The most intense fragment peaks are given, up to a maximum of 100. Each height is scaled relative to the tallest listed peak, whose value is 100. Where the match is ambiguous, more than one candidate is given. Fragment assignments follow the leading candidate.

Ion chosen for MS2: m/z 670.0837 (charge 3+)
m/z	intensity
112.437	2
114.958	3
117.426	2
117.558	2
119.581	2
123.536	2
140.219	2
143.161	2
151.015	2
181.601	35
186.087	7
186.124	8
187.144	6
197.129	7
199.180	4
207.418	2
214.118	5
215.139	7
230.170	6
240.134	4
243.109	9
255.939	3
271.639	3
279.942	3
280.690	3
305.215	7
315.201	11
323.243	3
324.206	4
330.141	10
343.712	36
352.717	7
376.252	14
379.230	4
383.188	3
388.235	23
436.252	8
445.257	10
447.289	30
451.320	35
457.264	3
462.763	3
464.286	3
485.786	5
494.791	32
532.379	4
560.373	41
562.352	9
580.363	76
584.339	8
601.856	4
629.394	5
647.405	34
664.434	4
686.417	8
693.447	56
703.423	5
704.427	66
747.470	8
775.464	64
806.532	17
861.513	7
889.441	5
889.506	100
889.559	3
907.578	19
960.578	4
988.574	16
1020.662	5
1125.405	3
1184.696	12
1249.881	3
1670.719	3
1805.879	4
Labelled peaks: 889.506 -> b(7), 580.363 -> y(2), 704.427 -> b(5), 775.464 -> b(6), 693.447 -> y(3), 560.373 -> b(3), 451.320 -> y(1), 647.405 -> b(4), 447.289 -> b(2), 907.578 -> y(5), 806.532 -> y(4), 988.574 -> b(8), 376.252 -> b(1), 1184.696 -> b(10)-H2O, 330.141 -> internal SGAN, 243.109 -> internal GAN, 562.352 -> y(2)-H2O, 186.124 -> internal NV-CO, 686.417 -> b(5)-H2O, 747.470 -> a(6), 305.215 -> tag ion, 215.139 -> internal LT, 861.513 -> a(7), 186.087 -> internal AN, 197.129 -> internal LT-H2O, 187.144 -> internal LT-CO, 629.394 -> b(4)-H2O, 1020.662 -> y(6), 214.118 -> internal NV, 960.578 -> a(8), 532.379 -> a(3), 457.264 -> internal TLIE
Candidates:
- [TMTpro]-AALSGANVLTLIEK[TMTpro] (0.99)
Mass error: +3.4 ppm | Share of listed intensity explained: 72% | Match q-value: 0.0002 | Source protein: Prolow-density lipoprotein receptor-related protein 1 (Lrp1, Q91ZX7) | Species: Mus musculus | Neutral mass: 2007.229 Da | Order not shown by the fragments: none

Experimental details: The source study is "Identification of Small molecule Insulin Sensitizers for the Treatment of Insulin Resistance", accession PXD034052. The sample was obtained from Mus musculus. Peptides were produced with trypsin as the protease. Setup: Orbitrap Eclipse, HCD.